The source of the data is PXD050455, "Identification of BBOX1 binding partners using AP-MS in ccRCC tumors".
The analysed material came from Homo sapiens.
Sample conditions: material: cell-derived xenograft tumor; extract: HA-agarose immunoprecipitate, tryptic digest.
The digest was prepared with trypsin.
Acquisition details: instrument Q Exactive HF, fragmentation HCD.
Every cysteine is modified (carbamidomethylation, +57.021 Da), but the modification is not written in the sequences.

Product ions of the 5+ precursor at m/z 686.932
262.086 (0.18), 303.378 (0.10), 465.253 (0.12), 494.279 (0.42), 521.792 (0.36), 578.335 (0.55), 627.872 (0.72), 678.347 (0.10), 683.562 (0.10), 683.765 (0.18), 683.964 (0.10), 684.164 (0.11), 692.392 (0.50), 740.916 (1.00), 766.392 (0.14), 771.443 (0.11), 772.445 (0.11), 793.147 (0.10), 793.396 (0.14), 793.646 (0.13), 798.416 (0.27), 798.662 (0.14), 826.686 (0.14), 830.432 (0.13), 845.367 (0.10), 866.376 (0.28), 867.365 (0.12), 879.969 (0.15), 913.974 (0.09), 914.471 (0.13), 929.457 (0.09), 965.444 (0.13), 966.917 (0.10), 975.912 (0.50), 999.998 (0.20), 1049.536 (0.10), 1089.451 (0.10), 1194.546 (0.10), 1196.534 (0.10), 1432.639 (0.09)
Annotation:
465.253	y7++
521.792	y8++
578.335	y9++
627.872	y10++
692.392	y11++
740.916	y12++
494.279	y12+++
913.974	y16++
999.998	y18++
1049.536	y19++
262.086	b2
1196.534	b11
1432.639	b13
975.912	b19++
866.376	b17-NH3++
966.917	b19-H2O++
914.471	y16++ iso1
Best hit: TCAGESKDYALHVGDGSSDPEVLLNIENQRR [probable]
PTMs: only the fixed ones
Molecular formula: C142H228N44O53S
Calculated mass: 3429.6219 Da
Share of listed intensity explained: 65%
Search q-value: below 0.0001
Protein's organism: Homo sapiens
Neutral mass: 3429.624 Da
Residues whose order the peaks leave open: T1-C2, A3-L11, G14-D15, G16-D19, N25-R31